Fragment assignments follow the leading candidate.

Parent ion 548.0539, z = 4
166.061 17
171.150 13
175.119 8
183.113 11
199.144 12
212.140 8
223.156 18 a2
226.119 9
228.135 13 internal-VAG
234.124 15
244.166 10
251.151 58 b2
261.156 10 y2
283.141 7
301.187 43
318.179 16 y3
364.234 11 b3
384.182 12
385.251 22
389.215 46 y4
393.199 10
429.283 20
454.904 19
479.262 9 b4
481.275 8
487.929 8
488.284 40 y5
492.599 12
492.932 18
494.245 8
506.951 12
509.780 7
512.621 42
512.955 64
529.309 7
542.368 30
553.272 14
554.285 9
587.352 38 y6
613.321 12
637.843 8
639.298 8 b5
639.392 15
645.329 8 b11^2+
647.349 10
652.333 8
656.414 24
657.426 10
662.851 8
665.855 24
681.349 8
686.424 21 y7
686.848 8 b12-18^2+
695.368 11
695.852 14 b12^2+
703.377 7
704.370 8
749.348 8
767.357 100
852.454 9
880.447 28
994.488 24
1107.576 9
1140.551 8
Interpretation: IHLDC[+57.0215]PGRKPDTIVVVAGNK (99%)
Mods: carbamidomethylation on C5 | Formula: C95H161N29O28S | Share of listed intensity explained: 28% | Stretches of unproven order: I1-H2, P6-D11, N19-K20

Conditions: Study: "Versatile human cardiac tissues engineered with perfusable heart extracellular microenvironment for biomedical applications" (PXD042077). In terms of species, the sample is from Sus scrofa domesticus. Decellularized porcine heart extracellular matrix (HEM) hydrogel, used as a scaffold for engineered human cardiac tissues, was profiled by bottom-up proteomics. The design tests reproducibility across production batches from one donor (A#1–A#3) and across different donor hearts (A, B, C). The sample: material: decellularized heart extracellular matrix hydrogel. Enzyme: trypsin. Run on Q Exactive HF, fragmented with HCD.